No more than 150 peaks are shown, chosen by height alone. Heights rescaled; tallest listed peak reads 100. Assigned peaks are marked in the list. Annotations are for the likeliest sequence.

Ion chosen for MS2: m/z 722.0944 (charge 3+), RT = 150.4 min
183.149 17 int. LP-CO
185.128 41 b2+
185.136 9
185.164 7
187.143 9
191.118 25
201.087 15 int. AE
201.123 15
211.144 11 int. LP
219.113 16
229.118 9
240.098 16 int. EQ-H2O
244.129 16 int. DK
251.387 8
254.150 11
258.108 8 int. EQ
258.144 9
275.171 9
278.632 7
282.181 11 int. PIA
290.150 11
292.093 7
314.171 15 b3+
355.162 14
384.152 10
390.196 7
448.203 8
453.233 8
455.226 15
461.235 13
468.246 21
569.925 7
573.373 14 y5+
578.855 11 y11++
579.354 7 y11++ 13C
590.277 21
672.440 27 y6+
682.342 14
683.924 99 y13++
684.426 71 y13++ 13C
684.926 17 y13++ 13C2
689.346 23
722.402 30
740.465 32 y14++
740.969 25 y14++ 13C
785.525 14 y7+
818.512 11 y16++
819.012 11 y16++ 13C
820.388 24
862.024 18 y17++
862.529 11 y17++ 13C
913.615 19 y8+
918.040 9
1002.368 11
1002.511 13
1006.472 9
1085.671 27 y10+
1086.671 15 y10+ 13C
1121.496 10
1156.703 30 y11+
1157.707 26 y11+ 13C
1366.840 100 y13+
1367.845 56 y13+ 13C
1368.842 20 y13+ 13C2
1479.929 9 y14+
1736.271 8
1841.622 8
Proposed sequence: IAEQSGVLPIAGDKIVLITAR
Probability correct: 99%
PTMs: none | Formula: C97H170N26O29 | Mass error: -0.6 ppm | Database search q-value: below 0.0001 | Neutral mass: 2163.261 Da

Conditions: Taxon: Chlorobaculum tepidum TLS. Conditions of this sample: material: whole cell lysate; time: 20 hours post incubation. Peptides were produced with trypsin as the protease. Fragmentation used: HCD.